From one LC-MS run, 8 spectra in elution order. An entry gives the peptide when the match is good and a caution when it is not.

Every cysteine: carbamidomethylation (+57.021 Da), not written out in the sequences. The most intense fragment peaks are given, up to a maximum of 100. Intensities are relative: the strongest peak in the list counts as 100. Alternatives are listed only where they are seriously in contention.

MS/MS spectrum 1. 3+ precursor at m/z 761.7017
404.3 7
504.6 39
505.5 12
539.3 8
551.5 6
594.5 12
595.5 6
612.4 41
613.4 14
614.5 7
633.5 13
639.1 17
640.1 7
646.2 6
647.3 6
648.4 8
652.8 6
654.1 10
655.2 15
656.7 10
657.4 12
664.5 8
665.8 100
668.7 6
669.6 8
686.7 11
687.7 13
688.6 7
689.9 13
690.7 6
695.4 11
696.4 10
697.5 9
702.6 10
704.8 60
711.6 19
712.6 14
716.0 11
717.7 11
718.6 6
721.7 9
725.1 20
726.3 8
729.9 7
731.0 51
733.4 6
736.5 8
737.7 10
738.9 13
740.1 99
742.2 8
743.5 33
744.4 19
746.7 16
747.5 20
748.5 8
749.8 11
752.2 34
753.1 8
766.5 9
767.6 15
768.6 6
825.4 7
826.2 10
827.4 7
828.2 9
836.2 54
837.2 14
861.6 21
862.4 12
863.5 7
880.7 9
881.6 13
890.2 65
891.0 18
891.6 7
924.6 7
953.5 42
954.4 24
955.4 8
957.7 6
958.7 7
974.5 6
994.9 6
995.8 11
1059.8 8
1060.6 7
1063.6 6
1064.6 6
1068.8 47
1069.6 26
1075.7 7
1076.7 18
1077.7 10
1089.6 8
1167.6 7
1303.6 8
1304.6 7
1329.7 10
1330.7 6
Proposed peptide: HCAAATPPFPEEINNEPLFK picked at isotope +1
Assignment confidence: 99%
Explained intensity: 37%
Protein's organism: Chlamydomonas reinhardtii
Residues the ladder does not order: H1-T6, P7-F9, P10-E12, P17-F19
Assignments: y4 at 504.6, y4 M+1 at 505.5, b6 at 612.4, b6 M+1 at 613.4, y5 at 633.5, b12²⁺ at 655.2, y11²⁺ at 665.8, b13-H2O²⁺ at 702.6, b13²⁺ at 711.6, y6 at 747.5, y6 M+1 at 748.5, b15²⁺ at 825.4, y14²⁺ at 836.2, y7 at 861.6, y7 M+1 at 862.4, b16²⁺ at 890.2, b9 at 953.5, b9 M+1 at 954.4, b19²⁺ at 1068.8, y11 at 1329.7, y11 M+1 at 1330.7

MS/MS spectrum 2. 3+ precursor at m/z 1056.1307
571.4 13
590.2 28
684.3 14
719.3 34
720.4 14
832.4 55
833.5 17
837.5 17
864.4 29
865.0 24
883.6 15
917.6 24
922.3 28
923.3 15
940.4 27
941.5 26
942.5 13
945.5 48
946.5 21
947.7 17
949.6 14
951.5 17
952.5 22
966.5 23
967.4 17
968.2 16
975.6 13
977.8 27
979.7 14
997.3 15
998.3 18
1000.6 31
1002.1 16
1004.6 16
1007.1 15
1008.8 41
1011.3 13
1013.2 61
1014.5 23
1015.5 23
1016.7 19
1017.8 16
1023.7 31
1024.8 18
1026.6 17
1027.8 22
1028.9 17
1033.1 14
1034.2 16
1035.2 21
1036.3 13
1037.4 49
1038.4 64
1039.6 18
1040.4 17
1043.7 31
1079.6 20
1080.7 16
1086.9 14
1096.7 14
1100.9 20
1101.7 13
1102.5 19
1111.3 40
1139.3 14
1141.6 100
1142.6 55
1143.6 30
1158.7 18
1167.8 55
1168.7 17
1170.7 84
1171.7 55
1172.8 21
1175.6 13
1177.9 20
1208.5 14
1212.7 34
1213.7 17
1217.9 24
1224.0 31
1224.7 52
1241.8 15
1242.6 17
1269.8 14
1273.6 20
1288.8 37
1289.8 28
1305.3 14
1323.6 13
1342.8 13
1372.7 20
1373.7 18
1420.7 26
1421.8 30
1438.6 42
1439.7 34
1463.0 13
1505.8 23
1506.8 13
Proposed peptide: AAAHDEELELEDDPEECAPVLLEGEDGGR picked at isotope +1
Assignment confidence: 90%
Explained intensity: 39%
Protein's organism: Chlamydomonas reinhardtii
Residues the ladder does not order: A3-E9, P14-C17, P19-V20, G24-R29
Assignments: y6 at 590.2, y7 at 719.3, y7 M+1 at 720.4, y8 at 832.4, y8 M+1 at 833.5, y16²⁺ at 864.4, y9 at 945.5, y9 M+1 at 946.5, b9 at 966.5, b9 M+1 at 967.4, y18²⁺ at 979.7, y27³⁺ at 1008.8, b18²⁺ at 1013.2, y10-H2O at 1026.6, b10 at 1079.6, b10 M+1 at 1080.7, b20²⁺ at 1111.3, y11 at 1141.6, y11 M+1 at 1142.6, b21²⁺ at 1167.8, b11 at 1208.5, y12 at 1212.7, y12 M+1 at 1213.7, b22²⁺ at 1224.0, b23²⁺ at 1288.8, b12 at 1323.6, y13 or b25-H2O²⁺ at 1372.7, b13-H2O at 1420.7, b13 at 1438.6, b13 M+1 at 1439.7

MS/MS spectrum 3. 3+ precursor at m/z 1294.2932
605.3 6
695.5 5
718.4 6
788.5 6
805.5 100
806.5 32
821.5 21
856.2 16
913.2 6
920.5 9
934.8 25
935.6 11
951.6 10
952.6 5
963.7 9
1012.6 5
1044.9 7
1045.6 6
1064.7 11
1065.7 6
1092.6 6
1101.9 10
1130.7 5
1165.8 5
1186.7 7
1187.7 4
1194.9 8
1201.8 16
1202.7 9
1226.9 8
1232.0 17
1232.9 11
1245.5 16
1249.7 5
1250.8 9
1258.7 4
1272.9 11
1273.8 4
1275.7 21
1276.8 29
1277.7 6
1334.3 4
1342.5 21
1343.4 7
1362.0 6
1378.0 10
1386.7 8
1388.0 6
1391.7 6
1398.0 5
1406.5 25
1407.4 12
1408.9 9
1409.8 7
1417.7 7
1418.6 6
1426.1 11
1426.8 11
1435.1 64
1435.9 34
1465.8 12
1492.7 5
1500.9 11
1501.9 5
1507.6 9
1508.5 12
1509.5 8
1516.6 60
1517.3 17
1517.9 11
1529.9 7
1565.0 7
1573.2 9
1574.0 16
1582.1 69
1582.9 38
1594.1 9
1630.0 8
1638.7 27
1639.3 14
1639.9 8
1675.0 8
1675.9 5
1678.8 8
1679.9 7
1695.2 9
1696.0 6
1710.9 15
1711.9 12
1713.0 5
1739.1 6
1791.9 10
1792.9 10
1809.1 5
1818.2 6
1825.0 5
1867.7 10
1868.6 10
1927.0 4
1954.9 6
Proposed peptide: MACELIMYGGAGHTSVLYTN[Deamidated]PLNNAHIQQYQSAVK
Assignment confidence: 45%
Next best: MACELIMYGGAGHTSVLYTNPLN[Deamidated]NAHIQQYQSAVK, probability 30%; MACELIMYGGAGHTSVLYTNPLNN[Deamidated]AHIQQYQSAVK, probability 15%
Assignments, taking the likeliest candidate: b5 at 605.3, y6 at 695.5, b6 at 718.4, y7-H2O at 805.5, y7-H2O M+1 at 806.5, a7 at 821.5, y15²⁺ at 856.2, y8 at 951.6, y8 M+1 at 952.6, b8 at 1012.6, y18²⁺ at 1045.6, y9 at 1064.7, y9 M+1 at 1065.7, y19²⁺ at 1101.9, y10 at 1201.8, y10 M+1 at 1202.7, y34³⁺ at 1250.8, y11 at 1272.9, y11 M+1 at 1273.8, y24²⁺ at 1342.5, y25²⁺ at 1378.0, y12 at 1386.7, b13 at 1391.7, b26²⁺ at 1408.9, y27²⁺ at 1435.1, b27²⁺ at 1465.8, b14 at 1492.7, y13 at 1500.9, y13 M+1 at 1501.9, y28²⁺ at 1516.6, b28²⁺ at 1529.9, y29²⁺ at 1582.1, b29²⁺ at 1594.1, y30²⁺ at 1638.7, b16 at 1678.8, b16 M+1 at 1679.9, y31²⁺ at 1695.2, y15 at 1710.9, y15 M+1 at 1711.9, b17 at 1791.9, b17 M+1 at 1792.9, b34²⁺ at 1867.7, y17 at 1927.0, b18 at 1954.9

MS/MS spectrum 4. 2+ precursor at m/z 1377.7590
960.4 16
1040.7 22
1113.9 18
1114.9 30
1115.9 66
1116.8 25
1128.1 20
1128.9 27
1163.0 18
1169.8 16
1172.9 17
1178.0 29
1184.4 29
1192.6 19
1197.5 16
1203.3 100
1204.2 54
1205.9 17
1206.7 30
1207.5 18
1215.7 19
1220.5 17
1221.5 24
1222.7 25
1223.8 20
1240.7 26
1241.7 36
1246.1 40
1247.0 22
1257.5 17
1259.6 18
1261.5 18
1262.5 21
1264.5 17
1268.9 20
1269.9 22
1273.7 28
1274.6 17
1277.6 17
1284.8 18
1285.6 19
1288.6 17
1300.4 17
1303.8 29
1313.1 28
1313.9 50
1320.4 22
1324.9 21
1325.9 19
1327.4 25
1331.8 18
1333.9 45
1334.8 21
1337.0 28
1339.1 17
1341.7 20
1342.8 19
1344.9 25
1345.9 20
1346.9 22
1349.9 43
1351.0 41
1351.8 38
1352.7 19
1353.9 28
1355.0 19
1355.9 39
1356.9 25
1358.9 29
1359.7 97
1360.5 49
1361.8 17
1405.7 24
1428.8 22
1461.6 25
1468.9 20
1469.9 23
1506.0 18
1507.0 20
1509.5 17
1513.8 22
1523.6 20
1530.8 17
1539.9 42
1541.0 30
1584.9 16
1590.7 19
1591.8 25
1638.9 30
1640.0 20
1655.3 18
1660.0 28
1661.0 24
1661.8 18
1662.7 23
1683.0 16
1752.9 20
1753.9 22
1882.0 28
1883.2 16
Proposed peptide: LTVGKPYLENVAVEAEVIEELRGPK picked at isotope +1
Assignment confidence: 99%
Explained intensity: 14%
Protein's organism: Chlamydomonas reinhardtii
Residues the ladder does not order: L1-L8, V13-E14, V17-K25
Assignments: y9 at 1040.7, y10 at 1169.8, y11 at 1240.7, y13 at 1468.9, y13 M+1 at 1469.9, b14 at 1513.8, y14 at 1539.9, y14 M+1 at 1541.0, b15 at 1584.9, y15 at 1638.9, y15 M+1 at 1640.0, y16 at 1752.9, y16 M+1 at 1753.9, y17 at 1882.0, y17 M+1 at 1883.2

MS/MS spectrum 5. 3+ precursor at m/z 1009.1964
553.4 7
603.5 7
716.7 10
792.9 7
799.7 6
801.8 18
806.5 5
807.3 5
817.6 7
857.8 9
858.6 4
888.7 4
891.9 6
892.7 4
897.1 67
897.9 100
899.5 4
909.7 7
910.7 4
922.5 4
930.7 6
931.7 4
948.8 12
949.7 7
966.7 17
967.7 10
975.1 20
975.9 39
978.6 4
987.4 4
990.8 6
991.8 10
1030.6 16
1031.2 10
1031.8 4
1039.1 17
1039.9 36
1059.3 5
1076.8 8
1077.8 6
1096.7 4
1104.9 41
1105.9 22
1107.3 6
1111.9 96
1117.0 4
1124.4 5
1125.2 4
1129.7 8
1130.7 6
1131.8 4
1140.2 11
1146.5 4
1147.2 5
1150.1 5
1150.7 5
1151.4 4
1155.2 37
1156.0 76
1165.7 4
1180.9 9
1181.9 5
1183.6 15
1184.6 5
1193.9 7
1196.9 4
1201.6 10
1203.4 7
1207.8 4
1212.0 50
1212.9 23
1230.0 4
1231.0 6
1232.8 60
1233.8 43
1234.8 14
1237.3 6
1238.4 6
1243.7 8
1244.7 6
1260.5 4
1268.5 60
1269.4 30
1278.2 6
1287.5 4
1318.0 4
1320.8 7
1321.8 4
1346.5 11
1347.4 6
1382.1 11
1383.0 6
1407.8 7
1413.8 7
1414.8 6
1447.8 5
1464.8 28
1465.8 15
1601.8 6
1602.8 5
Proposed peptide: VYAGVLITMQ[Deamidated]RPPNAGLNYGPFVEYVR
Assignment confidence: 35%
Next best: VYAGVLITMQRPPNAGLN[Deamidated]YGPFVEYVR, probability 25%; VYAGVLITMQRPPN[Deamidated]AGLNYGPFVEYVR, probability 20%
Protein's organism: Chlamydomonas reinhardtii
Assignments, taking the likeliest candidate: b6 at 603.5, b7 at 716.7, b8 at 817.6, y16²⁺ at 897.1, y7 at 909.7, y7 M+1 at 910.7, b9-H2O at 930.7, b9-H2O M+1 at 931.7, b9 or y8-H2O at 948.8, y8 at 966.7, y8 M+1 at 967.7, y17²⁺ at 975.1, b19²⁺ or y18-H2O²⁺ at 1030.6, y18²⁺ at 1039.9, b20²⁺ at 1059.3, y19²⁺ at 1104.9, y9 at 1129.7, y9 M+1 at 1130.7, y20²⁺ at 1156.0, y21²⁺ at 1212.0, b23²⁺ at 1231.0, y10 at 1243.7, y10 M+1 at 1244.7, y22²⁺ at 1268.5, y12 at 1413.8, y12 M+1 at 1414.8

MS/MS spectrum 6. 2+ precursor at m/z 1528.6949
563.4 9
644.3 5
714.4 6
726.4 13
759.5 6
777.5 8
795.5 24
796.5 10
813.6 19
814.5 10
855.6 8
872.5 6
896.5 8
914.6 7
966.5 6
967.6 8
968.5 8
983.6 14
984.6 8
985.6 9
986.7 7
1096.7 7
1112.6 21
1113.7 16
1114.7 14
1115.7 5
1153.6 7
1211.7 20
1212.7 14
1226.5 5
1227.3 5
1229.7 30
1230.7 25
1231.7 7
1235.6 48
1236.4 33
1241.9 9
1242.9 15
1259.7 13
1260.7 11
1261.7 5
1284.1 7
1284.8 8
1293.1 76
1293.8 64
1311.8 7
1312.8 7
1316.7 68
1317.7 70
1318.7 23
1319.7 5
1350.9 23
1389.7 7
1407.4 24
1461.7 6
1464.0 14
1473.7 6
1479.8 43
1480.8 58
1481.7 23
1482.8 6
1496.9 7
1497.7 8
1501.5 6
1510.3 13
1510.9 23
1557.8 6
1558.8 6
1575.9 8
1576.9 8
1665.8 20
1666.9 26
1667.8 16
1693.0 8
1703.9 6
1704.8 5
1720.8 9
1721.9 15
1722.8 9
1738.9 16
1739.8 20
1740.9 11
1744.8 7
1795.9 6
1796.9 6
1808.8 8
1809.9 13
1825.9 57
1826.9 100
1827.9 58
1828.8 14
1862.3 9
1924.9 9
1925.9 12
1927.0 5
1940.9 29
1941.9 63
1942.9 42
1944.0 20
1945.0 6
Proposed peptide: EIIDDKVTAEDCWYGFEQEYTMLAK picked at isotope +2
Assignment confidence: 95%
Explained intensity: 43%
Residues the ladder does not order: E1-K6, T21-K25
Assignments: y5 at 563.4, b6 at 714.4, y6 at 726.4, b7-H2O at 795.5, b7 at 813.6, b7 M+1 at 814.5, y7 at 855.6, b8-H2O at 896.5, b8 at 914.6, y8-NH3 at 966.5, b9-H2O at 967.6, y8 at 983.6, y8 M+1 at 984.6, b9 at 985.6, b9 M+1 at 986.7, b10-H2O at 1096.7, y9 at 1112.6, y9 M+1 at 1113.7, b11-H2O at 1211.7, b11 at 1229.7, b11 M+1 at 1230.7, y10 at 1259.7, y10 M+1 at 1260.7, y11 at 1316.7, y11 M+1 at 1317.7, b12 at 1389.7, y12-H2O at 1461.7, y12 at 1479.8, b13-H2O at 1557.8, b13-NH3 at 1558.8, b13 at 1575.9, b13 M+1 at 1576.9, y13 at 1665.8, y13 M+1 at 1666.9, b14-H2O at 1720.8, b14-NH3 at 1721.9, b14-NH3 M+1 at 1722.8, b14 at 1738.9, b14 M+1 at 1739.8, b15 at 1795.9, b15 M+1 at 1796.9, y14-NH3 at 1808.8, y14 at 1825.9, b16-H2O at 1924.9, b16-NH3 at 1925.9, b16-NH3 M+1 at 1927.0, y15 at 1940.9

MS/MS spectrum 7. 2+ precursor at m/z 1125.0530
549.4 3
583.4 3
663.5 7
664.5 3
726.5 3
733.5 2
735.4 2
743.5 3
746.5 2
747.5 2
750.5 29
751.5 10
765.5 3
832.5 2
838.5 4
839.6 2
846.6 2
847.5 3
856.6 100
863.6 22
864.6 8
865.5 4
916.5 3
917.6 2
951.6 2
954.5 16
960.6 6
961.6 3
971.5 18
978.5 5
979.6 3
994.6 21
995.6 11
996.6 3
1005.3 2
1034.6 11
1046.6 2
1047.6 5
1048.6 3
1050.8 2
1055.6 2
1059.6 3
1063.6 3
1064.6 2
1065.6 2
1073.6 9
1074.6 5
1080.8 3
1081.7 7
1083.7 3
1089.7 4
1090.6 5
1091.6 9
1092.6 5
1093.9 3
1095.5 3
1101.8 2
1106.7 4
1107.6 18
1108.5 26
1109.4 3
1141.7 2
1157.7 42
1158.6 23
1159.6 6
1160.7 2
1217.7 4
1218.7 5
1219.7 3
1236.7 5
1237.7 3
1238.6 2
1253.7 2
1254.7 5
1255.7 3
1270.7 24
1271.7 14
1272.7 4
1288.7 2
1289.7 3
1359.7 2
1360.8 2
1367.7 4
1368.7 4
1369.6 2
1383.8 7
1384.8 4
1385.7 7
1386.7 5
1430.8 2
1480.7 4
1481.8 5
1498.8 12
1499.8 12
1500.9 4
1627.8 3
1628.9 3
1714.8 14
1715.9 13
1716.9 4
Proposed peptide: FTEGVSEDIIYMLSNNLFR picked at isotope +1
Assignment confidence: 98%
Explained intensity: 50%
Protein's organism: Chlamydomonas reinhardtii
Residues the ladder does not order: F1-V5, E7-D8, N16-R19
Assignments: y4 at 549.4, y5 at 663.5, y5 M+1 at 664.5, y6 at 750.5, y6 M+1 at 751.5, y7-NH3 at 846.6, b8-H2O at 847.5, y7 at 863.6, y7 M+1 at 864.6, b8 at 865.5, b9-H2O at 960.6, b9-H2O M+1 at 961.6, b9 at 978.5, b9 M+1 at 979.6, y8 at 994.6, y8 M+1 at 995.6, a10 at 1063.6, b10-H2O at 1073.6, b10-H2O M+1 at 1074.6, b10 at 1091.6, b10 M+1 at 1092.6, y9 at 1157.7, y9 M+1 at 1158.6, b11-H2O at 1236.7, b11-H2O M+1 at 1237.7, b11 at 1254.7, b11 M+1 at 1255.7, y10 at 1270.7, y10 M+1 at 1271.7, b12-H2O at 1367.7, b12-H2O M+1 at 1368.7, y11 at 1383.8, y11 M+1 at 1384.8, b12 at 1385.7, b12 M+1 at 1386.7, b13 or y12 at 1498.8, y13 at 1627.8, y13 M+1 at 1628.9, y14 at 1714.8, y14 M+1 at 1715.9

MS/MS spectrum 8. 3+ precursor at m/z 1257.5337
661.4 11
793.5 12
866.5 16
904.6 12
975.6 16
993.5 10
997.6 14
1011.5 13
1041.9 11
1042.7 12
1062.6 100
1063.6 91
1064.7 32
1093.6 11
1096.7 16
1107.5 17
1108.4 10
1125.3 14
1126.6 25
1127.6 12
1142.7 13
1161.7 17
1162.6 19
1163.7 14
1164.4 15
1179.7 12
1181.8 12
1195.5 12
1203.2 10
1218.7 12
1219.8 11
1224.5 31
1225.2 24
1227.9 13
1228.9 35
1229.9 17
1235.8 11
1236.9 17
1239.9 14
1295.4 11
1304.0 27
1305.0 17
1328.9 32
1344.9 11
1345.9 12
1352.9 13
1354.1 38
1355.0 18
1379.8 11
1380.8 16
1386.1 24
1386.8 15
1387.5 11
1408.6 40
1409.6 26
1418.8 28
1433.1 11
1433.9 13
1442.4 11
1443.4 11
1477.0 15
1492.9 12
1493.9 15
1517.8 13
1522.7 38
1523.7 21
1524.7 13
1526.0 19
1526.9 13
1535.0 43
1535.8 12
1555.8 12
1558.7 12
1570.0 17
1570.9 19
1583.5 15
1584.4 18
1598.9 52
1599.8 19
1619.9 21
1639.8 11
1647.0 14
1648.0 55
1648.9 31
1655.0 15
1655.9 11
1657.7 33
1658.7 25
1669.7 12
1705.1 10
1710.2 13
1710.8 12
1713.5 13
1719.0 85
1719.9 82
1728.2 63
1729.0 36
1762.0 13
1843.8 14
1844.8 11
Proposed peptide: SGTTLADFSMDPDGYVWGSLFNPDQSCCPTFPAE picked at isotope +1
Assignment confidence: 90%
Explained intensity: 23%
Residues the ladder does not order: S1-F8, S9-M10, P12-Y15, G18-L20, P23-C28, P29-F31, P32-E34
Assignments: y6 at 661.4, b8 at 793.5, b10-H2O at 993.5, b10 at 1011.5, b11 at 1126.6, b11 M+1 at 1127.6, b22²⁺ at 1181.8, y12 at 1408.6, y12 M+1 at 1409.6, y13 at 1522.7, y13 M+1 at 1523.7, b15 at 1558.7, b16-H2O at 1639.8, b16 at 1657.7, b16 M+1 at 1658.7, y14 at 1669.7, b31-H2O²⁺ at 1719.0, b31²⁺ at 1728.2, b17 at 1843.8, b17 M+1 at 1844.8

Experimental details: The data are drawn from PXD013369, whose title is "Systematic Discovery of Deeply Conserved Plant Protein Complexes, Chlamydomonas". Taxonomy: Chlamydomonas reinhardtii. Experimental condition: run type: fraction series; material: whole cells; fraction: 50. Protease for the digest: trypsin. Fragmentation type: CID. Fragment m/z values are accurate only to about 0.5.